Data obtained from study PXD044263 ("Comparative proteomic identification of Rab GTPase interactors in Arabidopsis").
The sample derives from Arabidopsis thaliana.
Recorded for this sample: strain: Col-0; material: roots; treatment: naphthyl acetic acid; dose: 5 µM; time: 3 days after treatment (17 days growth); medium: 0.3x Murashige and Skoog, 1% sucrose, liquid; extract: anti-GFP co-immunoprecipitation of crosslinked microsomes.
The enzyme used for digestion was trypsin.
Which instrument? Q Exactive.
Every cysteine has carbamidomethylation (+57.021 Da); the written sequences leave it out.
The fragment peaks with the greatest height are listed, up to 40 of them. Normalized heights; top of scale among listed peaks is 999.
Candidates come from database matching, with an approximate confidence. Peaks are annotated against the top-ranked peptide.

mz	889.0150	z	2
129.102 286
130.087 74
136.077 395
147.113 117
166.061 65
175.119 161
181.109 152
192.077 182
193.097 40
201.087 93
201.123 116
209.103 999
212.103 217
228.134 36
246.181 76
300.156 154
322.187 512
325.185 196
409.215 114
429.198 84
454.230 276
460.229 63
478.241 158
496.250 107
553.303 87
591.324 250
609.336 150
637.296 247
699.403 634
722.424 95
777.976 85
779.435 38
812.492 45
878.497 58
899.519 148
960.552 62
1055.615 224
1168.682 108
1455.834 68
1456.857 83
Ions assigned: y1-H2O (129.102), y1-NH3 (130.087), y1 (147.113), a2 (181.109), internal LS (201.123), b2 (209.103), internal PN (212.103), internal NL (228.134), y2 (246.181), b3 (322.187), internal LPN (325.185), b4 (409.215), internal PNLE (454.230), b5-H2O (478.241), b5 (496.250), b6-H2O (591.324), b6 (609.336), y6 (699.403), b7 (722.424), b8 (779.435), y7 (812.492), b9 (878.497), y8 (899.519), y10 (1055.615), y11 (1168.682), y14 (1455.834)
Matches: {"AHLSSILGVSLPNLEVK": 0.99}
Elemental formula: C80H137N21O24
Calculated monoisotopic mass: 1776.0145 Da
Matched intensity: 74%
Bonds covered: 12 of 16
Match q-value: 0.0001
Protein match: (thale cress) hypothetical protein (At1g04340, A0A178WB80)
Residues: 47-63
Organism: Arabidopsis thaliana
Order not fixed by the main ion series: A1-H2, P12-E15